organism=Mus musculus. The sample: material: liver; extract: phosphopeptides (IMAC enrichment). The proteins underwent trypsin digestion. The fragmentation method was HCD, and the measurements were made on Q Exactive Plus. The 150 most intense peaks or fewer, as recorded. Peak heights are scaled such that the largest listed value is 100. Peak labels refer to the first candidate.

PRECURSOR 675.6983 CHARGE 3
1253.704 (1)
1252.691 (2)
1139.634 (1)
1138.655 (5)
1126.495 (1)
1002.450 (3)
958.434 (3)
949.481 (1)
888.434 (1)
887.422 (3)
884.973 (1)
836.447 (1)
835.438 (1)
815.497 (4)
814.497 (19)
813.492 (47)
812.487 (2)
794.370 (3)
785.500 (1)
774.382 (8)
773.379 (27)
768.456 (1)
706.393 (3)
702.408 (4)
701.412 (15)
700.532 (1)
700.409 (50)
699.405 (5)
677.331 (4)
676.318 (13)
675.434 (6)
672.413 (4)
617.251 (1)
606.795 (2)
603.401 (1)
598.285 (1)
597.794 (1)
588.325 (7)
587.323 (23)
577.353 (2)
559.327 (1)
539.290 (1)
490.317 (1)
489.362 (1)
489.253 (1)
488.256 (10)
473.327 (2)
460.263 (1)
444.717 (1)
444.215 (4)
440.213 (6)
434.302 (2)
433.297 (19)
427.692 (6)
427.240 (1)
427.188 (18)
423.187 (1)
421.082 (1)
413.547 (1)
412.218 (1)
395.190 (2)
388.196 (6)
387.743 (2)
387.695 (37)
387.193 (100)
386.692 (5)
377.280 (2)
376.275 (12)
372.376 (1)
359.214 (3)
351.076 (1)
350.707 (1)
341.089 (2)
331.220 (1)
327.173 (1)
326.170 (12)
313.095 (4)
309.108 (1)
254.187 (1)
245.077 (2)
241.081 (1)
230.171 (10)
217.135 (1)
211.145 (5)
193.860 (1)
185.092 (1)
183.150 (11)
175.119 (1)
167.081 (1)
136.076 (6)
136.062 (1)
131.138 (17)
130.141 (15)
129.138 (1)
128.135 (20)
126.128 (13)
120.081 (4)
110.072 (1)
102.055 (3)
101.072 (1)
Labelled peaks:
y4^2: 387.19
b4: 700.41
b5: 813.49
y4^2 M+1: 387.70
y4: 773.38
b3: 587.32
tag reporter: 128.14
y2: 433.30
b5 M+1: 814.50
tag reporter: 131.14
b4 M+1: 701.41
tag reporter: 130.14
tag reporter: 126.13
PLD internal: 326.17
y1: 376.28
LP-CO internal: 183.15
b2: 488.26
intact tag: 230.17
y4 M+1: 774.38
b3 M+1: 588.33
immonium Y: 136.08
PLDN internal: 440.21
y4^2 M+2: 388.20
LP internal: 211.15
b8: 1138.66
b5 M+2: 815.50
y5^2: 444.22
a4: 672.41
PY[Phospho]-CO internal: 313.10
immonium E: 102.06
y5: 887.42
y6: 1002.45
b1: 359.21
y8^2: 606.80
y1 M+1: 377.28
PY[Phospho] internal: 341.09
b9: 1252.69
y2 M+1: 434.30
y5^2 M+1: 444.72
y8-NH3^2: 598.29
b9 M+1: 1253.70
a5: 785.50
PLD internal M+1: 327.17
y8-H2O^2: 597.79
a2: 460.26
a1: 331.22
a3: 559.33
tag reporter: 129.14
Rank 1: [TMT6plex]-EEVLLPLDNPY[Phospho]GK[TMT6plex], 99%
Mods: a TMT 6/10/11-plex tag on the N-terminus, phosphorylation on Y11 and a TMT 6/10/11-plex tag on K13; Formula: C84[13C]8H148N17[15N]2O29P; Explained intensity: 82%; Bonds covered: 10 of 12; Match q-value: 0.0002; Protein match: Uricase (Uox, P25688); Protein positions: 278-290; Taxon: Mus musculus; Measured neutral mass: 2024.073 Da